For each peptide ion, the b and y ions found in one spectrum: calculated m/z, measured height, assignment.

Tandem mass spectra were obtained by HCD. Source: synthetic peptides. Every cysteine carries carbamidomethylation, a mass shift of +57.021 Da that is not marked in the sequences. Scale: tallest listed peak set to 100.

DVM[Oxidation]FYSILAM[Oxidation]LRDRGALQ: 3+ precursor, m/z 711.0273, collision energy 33
  147.0764|75 = y1
  215.1026|37 = b2
  260.1605|15 = y2
  362.1380|60 = b3
  544.3202|13 = y5
  573.8060|9 = y10 2+
  630.3481|26 = y11 2+
  686.8901|17 = y12 2+
  730.4061|87 = y13 2+
  811.9378|100 = y14 2+
  885.4720|87 = y15 2+
  958.9897|21 = y16 2+

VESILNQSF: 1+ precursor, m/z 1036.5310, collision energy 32
  166.0863|15 = y1
  229.1183|60 = b2
  253.1183|7 = y2
  316.1503|100 = b3
  381.1768|25 = y3
  429.2344|33 = b4
  495.2198|11 = y4
  542.3184|13 = b5
  608.3038|10 = y5
  656.3614|9 = b6
  721.3879|2 = y6
  784.4199|11 = b7
  871.4520|2 = b8

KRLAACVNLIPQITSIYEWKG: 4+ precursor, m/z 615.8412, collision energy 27
  204.1343|14 = y2
  390.2136|17 = y3
  457.2555|15 = b8 2+
  493.2939|6 = b13 3+
  513.7975|60 = b9 2+
  519.2562|14 = y4
  526.9764|18 = b14 3+
  570.3395|88 = b10 2+
  618.8659|8 = b11 2+
  661.3430|29 = y11 2+
  682.3195|41 = y5
  682.8952|100 = b12 2+
  700.3923|8 = b6
  739.4372|23 = b13 2+
  795.4036|18 = y6
  833.4771|9 = b15 2+
  882.4356|28 = y7
  983.4833|24 = y8
  1139.6718|12 = b10

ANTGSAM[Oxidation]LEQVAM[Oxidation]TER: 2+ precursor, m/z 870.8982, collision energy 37
  175.1190|76 = y1
  186.0873|83 = b2
  287.1350|29 = b3
  304.1616|30 = y2
  344.1565|7 = b4
  405.2092|58 = y3
  431.1885|14 = b5
  502.2256|9 = b6
  552.2446|36 = y4
  623.2817|100 = y5
  649.2610|6 = b7
  722.3502|54 = y6
  778.3582|3 = y14 2+
  850.4088|76 = y7
  979.4513|80 = y8
  1092.5354|65 = y9
  1239.5708|14 = y10
  1310.6079|9 = y11
  1397.6399|5 = y12
  1454.6614|6 = y13

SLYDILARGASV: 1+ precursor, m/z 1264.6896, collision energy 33
  201.1234|9 = b2
  364.1867|5 = b3
  479.2137|31 = b4
  489.2780|5 = y5
  560.3151|6 = y6
  592.2977|15 = b5
  673.3992|6 = y7
  705.3818|7 = b6
  776.4189|4 = b7
  786.4832|100 = y8
  901.5101|6 = y9
  932.5200|25 = b8
  989.5414|3 = b9
  1060.5786|3 = b10
  1147.6106|7 = b11

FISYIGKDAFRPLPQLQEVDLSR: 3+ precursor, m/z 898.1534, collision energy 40
  175.1190|100 = y1
  261.1598|54 = b2
  262.1510|8 = y2
  348.1918|27 = b3
  375.2350|70 = y3
  490.2620|14 = y4
  589.3304|19 = y5
  718.3730|17 = y6
  846.4316|10 = y7
  884.9888|35 = y15 2+
  942.5023|22 = y16 2+
  1035.0605|56 = y18 2+
  1091.6025|23 = y19 2+
  1184.6270|17 = y10
  1216.6503|19 = y21 2+
  1394.7638|30 = y12
  1395.7419|23 = b12

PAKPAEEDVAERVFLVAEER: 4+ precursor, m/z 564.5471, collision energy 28
  169.0972|7 = b2
  175.1190|7 = y1
  252.6243|7 = y4 2+
  297.1921|9 = b3
  297.6659|8 = b6 2+
  302.1585|8 = y5 2+
  304.1616|25 = y2
  358.7005|2 = y6 2+
  362.1872|17 = b7 2+
  419.7007|43 = b8 2+
  431.8860|5 = b12 3+
  433.2041|16 = y3
  464.9088|12 = b13 3+
  469.2349|17 = b9 2+
  473.2648|4 = y12 3+
  504.2412|62 = y4
  504.7535|15 = b10 2+
  513.9316|20 = b14 3+
  551.6263|18 = b15 3+
  559.8195|6 = y9 2+
  584.6490|4 = b16 3+
  594.3246|8 = b6
  603.3097|34 = y5
  608.3281|3 = b17 3+
  624.3408|19 = y10 2+
  647.3253|3 = b12 2+
  653.6655|12 = y17 3+
  659.8593|100 = y11 2+
  696.3638|16 = y18 3+
  696.8595|15 = b13 2+
  709.3936|38 = y12 2+
  716.3937|16 = y6
  720.0428|16 = y19 3+
  723.3672|6 = b7
  766.9070|36 = y13 2+
  770.3937|28 = b14 2+
  826.9358|41 = b15 2+
  831.4283|20 = y14 2+
  838.3941|13 = b8
  876.4700|7 = b16 2+
  895.9496|4 = y15 2+
  979.9945|10 = y17 2+

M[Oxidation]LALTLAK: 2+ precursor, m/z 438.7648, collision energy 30
  147.1128|27 = y1
  218.1499|29 = y2
  261.1267|27 = b2
  331.2340|22 = y3
  332.1638|17 = b3
  432.2816|32 = y4
  445.2479|2 = b4
  545.3657|34 = y5
  546.2956|2 = b5
  616.4028|100 = y6
  729.4869|20 = y7

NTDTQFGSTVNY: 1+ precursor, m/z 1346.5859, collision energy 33
  182.0812|4 = y1
  216.0979|100 = b2
  296.1241|26 = y2
  331.1248|40 = b3
  395.1925|6 = y3
  432.1725|74 = b4
  560.2311|49 = b5
  640.2937|4 = y6
  707.2995|53 = b6
  764.3210|20 = b7
  787.3621|7 = y7
  851.3530|9 = b8
  952.4007|8 = b9

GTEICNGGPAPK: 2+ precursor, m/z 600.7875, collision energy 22
  147.1128|4 = y1
  159.0764|11 = b2
  244.1656|55 = y2
  288.1190|34 = b3
  315.2027|1 = y3
  400.6896|6 = y8 2+
  401.2031|25 = b4
  412.2554|10 = y4
  457.2317|14 = y9 2+
  469.2769|9 = y5
  521.7529|27 = y10 2+
  526.2984|17 = y6
  561.2337|10 = b5
  640.3413|29 = y7
  675.2767|2 = b6
  732.2981|1 = b7
  789.3196|3 = b8
  800.3719|100 = y8
  886.3723|1 = b9
  913.4560|42 = y9
  957.4095|20 = b10
  1042.4987|12 = y10

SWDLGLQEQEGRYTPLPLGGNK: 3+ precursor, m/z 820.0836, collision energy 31
  147.1128|19 = y1
  261.1557|15 = y2
  274.1186|71 = b2
  318.1772|8 = y3
  375.1987|19 = y4
  389.1456|86 = b3
  559.2511|7 = b5
  585.3355|61 = y6
  636.8566|8 = y12 2+
  672.3351|7 = b6
  701.3779|9 = y13 2+
  765.4072|10 = y14 2+
  795.4723|26 = y8
  829.9285|22 = y15 2+
  893.9578|34 = y16 2+
  950.4998|17 = y17 2+
  979.0105|100 = y18 2+
  1035.5526|36 = y19 2+
  1093.0660|68 = y20 2+
  1099.5475|12 = b20 2+

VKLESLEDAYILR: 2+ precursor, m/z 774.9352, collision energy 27
  175.1190|8 = y1
  228.1707|47 = b2
  288.2030|6 = y2
  341.2547|18 = b3
  400.2316|2 = b7 2+
  401.2871|6 = y3
  470.2973|15 = b4
  557.3293|7 = b5
  564.3504|7 = y4
  635.3875|22 = y5
  661.3535|4 = y11 2+
  670.4134|11 = b6
  725.4010|47 = y12 2+
  750.4145|21 = y6
  799.4560|6 = b7
  879.4570|38 = y7
  914.4829|8 = b8
  985.5201|3 = b9
  992.5411|21 = y8
  1079.5731|56 = y9
  1148.5834|4 = b10
  1208.6157|58 = y10
  1261.6675|3 = b11
  1321.6998|100 = y11
  1374.7515|4 = b12